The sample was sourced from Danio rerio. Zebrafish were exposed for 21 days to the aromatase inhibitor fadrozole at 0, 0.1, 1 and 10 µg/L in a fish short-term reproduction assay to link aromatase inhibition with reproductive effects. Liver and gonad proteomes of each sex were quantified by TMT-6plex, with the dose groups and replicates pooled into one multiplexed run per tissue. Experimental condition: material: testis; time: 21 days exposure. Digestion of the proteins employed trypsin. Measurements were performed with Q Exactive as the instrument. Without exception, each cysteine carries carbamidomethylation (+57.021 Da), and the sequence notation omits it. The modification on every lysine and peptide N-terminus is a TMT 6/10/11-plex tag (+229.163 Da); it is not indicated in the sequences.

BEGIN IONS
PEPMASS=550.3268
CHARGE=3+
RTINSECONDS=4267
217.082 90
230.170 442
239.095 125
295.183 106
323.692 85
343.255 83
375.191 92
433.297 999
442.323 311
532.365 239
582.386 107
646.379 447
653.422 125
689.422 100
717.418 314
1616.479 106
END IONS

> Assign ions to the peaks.
m/z 433.297: y2
m/z 646.379: b4
m/z 230.170: intact tag
m/z 717.418: b5
m/z 442.323: b2
m/z 532.365: y3
m/z 653.422: b5-64
m/z 582.386: b4-64
m/z 689.422: a5
m/z 217.082: internal TD
m/z 343.255: b1

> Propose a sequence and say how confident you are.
{"IVM[Oxidation]GAITDAVGK": "99%"}

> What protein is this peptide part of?
Hemoglobin, alpha adult 2 isoform X1 (hbaa2, A0AC58IQ12), residues 95 to 106.

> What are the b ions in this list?
b1, b2, b4 and b5.